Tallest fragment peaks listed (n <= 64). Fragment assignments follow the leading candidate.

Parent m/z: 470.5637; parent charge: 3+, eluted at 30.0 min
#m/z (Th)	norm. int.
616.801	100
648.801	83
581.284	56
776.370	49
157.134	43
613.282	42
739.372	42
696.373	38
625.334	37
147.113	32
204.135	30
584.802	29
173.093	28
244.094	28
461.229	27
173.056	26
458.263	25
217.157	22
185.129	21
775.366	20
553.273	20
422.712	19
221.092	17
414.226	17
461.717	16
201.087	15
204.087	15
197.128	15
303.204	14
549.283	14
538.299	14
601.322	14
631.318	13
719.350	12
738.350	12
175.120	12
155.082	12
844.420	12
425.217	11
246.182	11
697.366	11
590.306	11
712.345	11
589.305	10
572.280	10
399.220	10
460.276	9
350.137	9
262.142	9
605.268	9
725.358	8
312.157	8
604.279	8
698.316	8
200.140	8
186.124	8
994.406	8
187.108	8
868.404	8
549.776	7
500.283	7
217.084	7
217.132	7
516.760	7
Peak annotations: 147.113: y1, 157.134: a2, 185.129: b2, 186.124: y2-H2O, 187.108: y2-NH3, 204.135: y2, 303.204: y3, 581.284: y10-CH4SO++, 604.279: y10-H2O++, 613.282: y10++, 616.801: y11-CH4SO++, 648.801: y11++
Interpretation: LAEM(ox)DRDLM(ox)VGK
Estimated confidence: highly likely
Close rivals: none
Mods: oxidation on M4 and oxidation on M9
Molecular formula: C57H100N16O21S2
Calculated mass: 1408.6690 Da
Precursor error: +0.2 ppm
Intensity explained: 35%
Backbone bonds with an ion: 5 of 11
Neutral mass: 1408.669 Da
Likely co-fragmented peptide: YGEMPVDK (2+, m/z 469.72): 221.092: b2, 262.142: y2, 350.137: b3, 458.263: y4, 589.305: y5, 775.366: y7

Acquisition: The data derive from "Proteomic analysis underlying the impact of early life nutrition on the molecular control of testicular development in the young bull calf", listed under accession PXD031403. The sample derives from Bos taurus. Sample details: material: testes parenchyma. Digestion of the proteins employed trypsin. The instrument was Q Exactive, and the fragmentation method was HCD.